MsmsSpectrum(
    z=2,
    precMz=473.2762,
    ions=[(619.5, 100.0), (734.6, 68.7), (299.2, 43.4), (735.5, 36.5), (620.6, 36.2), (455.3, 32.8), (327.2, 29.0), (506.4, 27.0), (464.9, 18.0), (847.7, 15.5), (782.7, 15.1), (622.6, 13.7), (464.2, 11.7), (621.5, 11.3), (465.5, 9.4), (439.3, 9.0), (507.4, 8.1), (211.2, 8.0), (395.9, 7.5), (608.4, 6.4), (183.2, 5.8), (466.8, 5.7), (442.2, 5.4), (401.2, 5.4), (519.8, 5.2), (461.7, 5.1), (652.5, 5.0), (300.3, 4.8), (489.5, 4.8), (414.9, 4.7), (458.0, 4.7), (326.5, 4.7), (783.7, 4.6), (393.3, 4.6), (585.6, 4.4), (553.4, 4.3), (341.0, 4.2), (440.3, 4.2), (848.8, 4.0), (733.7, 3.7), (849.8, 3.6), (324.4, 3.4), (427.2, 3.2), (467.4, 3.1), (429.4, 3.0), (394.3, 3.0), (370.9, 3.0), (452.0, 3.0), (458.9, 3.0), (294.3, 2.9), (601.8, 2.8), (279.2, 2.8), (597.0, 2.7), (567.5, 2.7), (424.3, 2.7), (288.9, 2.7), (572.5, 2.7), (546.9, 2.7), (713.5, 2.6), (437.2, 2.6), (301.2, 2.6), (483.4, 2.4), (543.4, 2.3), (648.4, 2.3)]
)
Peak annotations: 294.3 y2, 299.2 a2, 327.2 b2, 393.3 y3, 464.2 parent-H2O++, 506.4 y4, 507.4 y4 isotope, 553.4 b4, 619.5 y5, 620.6 y5 isotope, 652.5 b5, 782.7 y6, 783.7 y6 isotope
Best match: YYILVFK (98%)
PTMs: none; Formula: C50H72N8O10; Theoretical neutral mass: 944.5371 Da; Error: +0.7 ppm; Protein match: Uncharacterized protein PEBP3-1 (PEBP3-1, D8QU61); Protein positions: 153-159; Organism: Selaginella moellendorffii; Measured neutral mass: 944.538 Da

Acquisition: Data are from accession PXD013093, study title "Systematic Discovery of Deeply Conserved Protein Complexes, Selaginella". The sample originates from Selaginella moellendorffii. The peptides result from digestion with trypsin. Acquisition instrument: Orbitrap Fusion Lumos. Fragment tolerance: 0.5 m/z.